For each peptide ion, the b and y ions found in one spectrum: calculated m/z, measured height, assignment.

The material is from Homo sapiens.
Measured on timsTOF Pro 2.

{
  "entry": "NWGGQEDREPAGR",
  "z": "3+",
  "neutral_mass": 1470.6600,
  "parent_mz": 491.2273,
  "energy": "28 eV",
  "mz": [343.191, 358.151, 400.230, 400.704, 465.225, 529.255, 529.273, 557.765, 586.276, 679.316, 685.374, 943.402],
  "intensity": [221, 175, 239, 478, 201, 274, 195, 405, 999, 326, 26, 233],
  "annotation": ["y6^2", "b3", "y4", "y7^2", "y8^2", "y9^2", "y5", "y10^2", "y11^2", "y12^2", "y6", "b8"]
}

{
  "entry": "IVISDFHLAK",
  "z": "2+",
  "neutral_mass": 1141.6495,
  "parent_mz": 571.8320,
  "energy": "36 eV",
  "mz": [331.234, 468.293, 615.361, 675.371, 730.388, 812.430, 817.420, 930.504, 1029.573],
  "intensity": [592, 789, 296, 327, 506, 389, 931, 999, 765],
  "annotation": ["y3", "y4", "y5", "b6", "y6", "b7", "y7", "y8", "y9"]
}

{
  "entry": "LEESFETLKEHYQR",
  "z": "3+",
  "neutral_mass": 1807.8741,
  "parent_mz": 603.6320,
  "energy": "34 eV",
  "mz": [430.722, 459.209, 466.241, 537.788, 602.309, 603.300, 675.844, 719.360, 732.342, 783.881, 848.402, 860.437, 973.521, 1074.569, 1203.612],
  "intensity": [984, 427, 480, 76, 717, 541, 374, 579, 976, 999, 541, 458, 816, 496, 259],
  "annotation": ["y6^2", "b4", "y3", "y8^2", "y9^2", "y4", "y10^2", "y11^2", "y5", "y12^2", "y13^2", "y6", "y7", "y8", "y9"]
}

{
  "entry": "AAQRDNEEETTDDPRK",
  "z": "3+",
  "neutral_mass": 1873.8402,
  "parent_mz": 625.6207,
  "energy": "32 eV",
  "mz": [366.188, 400.267, 416.712, 427.241, 630.321, 656.311, 731.368, 785.354, 832.416, 866.890, 914.396, 961.458, 1043.439, 1144.487],
  "intensity": [999, 643, 884, 749, 586, 759, 375, 403, 490, 778, 403, 768, 144, 480],
  "annotation": ["y6^2", "y3", "y7^2", "b4", "y5", "b6", "y6", "b7", "y7", "y14^2", "b8", "y8", "b9", "b10"]
}

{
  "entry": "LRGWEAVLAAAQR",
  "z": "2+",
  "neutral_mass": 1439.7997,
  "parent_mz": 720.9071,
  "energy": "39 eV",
  "mz": [270.192, 327.214, 516.289, 629.373, 642.336, 713.373, 728.441, 799.478, 812.441, 925.525, 928.521, 1067.600, 1171.622, 1266.695],
  "intensity": [492, 568, 68, 462, 999, 447, 257, 182, 659, 598, 454, 204, 386, 401],
  "annotation": ["b2", "b3", "y5", "y6", "b5", "b6", "y7", "y8", "b7", "b8", "y9", "b10", "y11", "b12"]
}

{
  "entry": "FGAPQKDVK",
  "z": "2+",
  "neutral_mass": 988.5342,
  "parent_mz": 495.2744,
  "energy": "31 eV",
  "mz": [246.181, 276.134, 361.208, 489.303, 617.362, 629.341, 714.414, 744.367, 785.452, 842.473, 843.436],
  "intensity": [570, 999, 728, 952, 710, 859, 765, 961, 486, 924, 476],
  "annotation": ["y2", "b3", "y3", "y4", "y5", "b6", "y6", "b7", "y7", "y8", "b8"]
}

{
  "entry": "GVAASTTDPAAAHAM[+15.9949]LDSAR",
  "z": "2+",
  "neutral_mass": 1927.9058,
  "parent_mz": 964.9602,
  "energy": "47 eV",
  "mz": [299.171, 333.188, 448.215, 487.251, 588.299, 703.326, 708.334, 779.372, 916.431, 942.453, 987.468, 1013.490, 1058.505, 1129.542, 1150.549, 1226.595, 1442.669, 1630.749],
  "intensity": [645, 504, 716, 690, 752, 804, 177, 601, 999, 460, 583, 592, 504, 557, 566, 203, 416, 654],
  "annotation": ["b4", "y3", "y4", "b6", "b7", "b8", "y6", "y7", "y8", "b11", "y9", "b12", "y10", "y11", "b13", "y12", "y14", "y16"]
}

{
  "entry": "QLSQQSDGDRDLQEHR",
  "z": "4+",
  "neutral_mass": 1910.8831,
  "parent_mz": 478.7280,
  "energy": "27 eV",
  "mz": [312.178, 441.220, 457.241, 563.273, 569.279, 620.787, 664.303, 682.363, 728.332, 800.864],
  "intensity": [767, 999, 284, 536, 470, 205, 715, 536, 642, 999],
  "annotation": ["y2", "y3", "b4", "y9^2", "y4", "y10^2", "y11^2", "y5", "y12^2", "b14^2"]
}

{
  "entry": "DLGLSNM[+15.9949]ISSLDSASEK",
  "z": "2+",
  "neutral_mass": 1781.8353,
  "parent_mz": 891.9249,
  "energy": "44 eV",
  "mz": [286.140, 399.224, 434.225, 486.256, 521.257, 836.400, 860.418, 1034.482, 1297.594],
  "intensity": [716, 949, 241, 508, 716, 999, 483, 500, 766],
  "annotation": ["b3", "b4", "y4", "b5", "y5", "y8", "b8", "b10", "y12"]
}

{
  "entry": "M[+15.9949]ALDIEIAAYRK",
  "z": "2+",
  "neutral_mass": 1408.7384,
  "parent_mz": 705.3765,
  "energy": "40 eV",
  "mz": [219.080, 332.164, 447.191, 466.277, 537.314, 560.275, 608.352, 689.317, 721.436, 802.401, 850.478, 873.439, 963.562, 1078.589, 1191.673, 1262.710],
  "intensity": [927, 470, 999, 397, 975, 470, 806, 554, 722, 578, 265, 373, 457, 277, 433, 686],
  "annotation": ["b2", "b3", "b4", "y3", "y4", "b5", "y5", "b6", "y6", "b7", "y7", "b8", "y8", "y9", "y10", "y11"]
}

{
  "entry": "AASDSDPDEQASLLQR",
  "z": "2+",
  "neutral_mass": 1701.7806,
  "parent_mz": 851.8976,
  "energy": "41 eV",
  "mz": [529.346, 547.199, 616.378, 644.252, 815.473, 944.516, 1059.543, 1156.596],
  "intensity": [221, 441, 116, 476, 581, 755, 999, 639],
  "annotation": ["y4", "b6", "y5", "b7", "y7", "y8", "y9", "y10"]
}

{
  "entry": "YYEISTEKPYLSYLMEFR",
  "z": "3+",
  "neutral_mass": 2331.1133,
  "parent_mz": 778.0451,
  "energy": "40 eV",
  "mz": [456.177, 582.270, 695.354, 723.876, 757.340, 858.418, 882.437, 938.979, 945.450, 1003.501, 1014.478, 1058.534, 1274.594, 1318.650, 1474.710, 1575.788],
  "intensity": [706, 838, 121, 666, 626, 444, 827, 717, 818, 999, 696, 242, 555, 313, 131, 454],
  "annotation": ["b3", "y4", "y5", "y11^2", "b6", "y6", "y14^2", "y15^2", "y7", "y16^2", "b8", "y8", "b10", "y10", "b12", "y12"]
}

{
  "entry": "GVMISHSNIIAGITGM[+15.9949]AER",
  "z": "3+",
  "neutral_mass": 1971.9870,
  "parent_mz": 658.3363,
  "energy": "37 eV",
  "mz": [375.199, 522.234, 579.255, 625.313, 680.303, 697.877, 712.345, 743.378, 793.387, 826.388, 843.436, 850.409, 908.956, 921.446, 939.472, 1034.530, 1052.556, 1180.614],
  "intensity": [395, 331, 216, 532, 999, 402, 115, 316, 316, 489, 496, 597, 589, 633, 783, 251, 381, 266],
  "annotation": ["y3", "y4", "y5", "b6", "y6", "b14^2", "b7", "y14^2", "y7", "b8", "y16^2", "y8", "y17^2", "y9", "b9", "y10", "b10", "b12"]
}

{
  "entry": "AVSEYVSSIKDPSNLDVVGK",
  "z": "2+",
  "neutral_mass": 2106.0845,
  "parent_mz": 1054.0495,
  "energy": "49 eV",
  "mz": [517.298, 550.251, 630.382, 649.319, 736.351, 928.510, 1043.537, 1179.589, 1284.716, 1363.674, 1371.748],
  "intensity": [855, 876, 999, 536, 93, 93, 505, 989, 577, 443, 536],
  "annotation": ["y5", "b5", "y6", "b6", "b7", "y9", "y10", "b11", "y12", "b13", "y13"]
}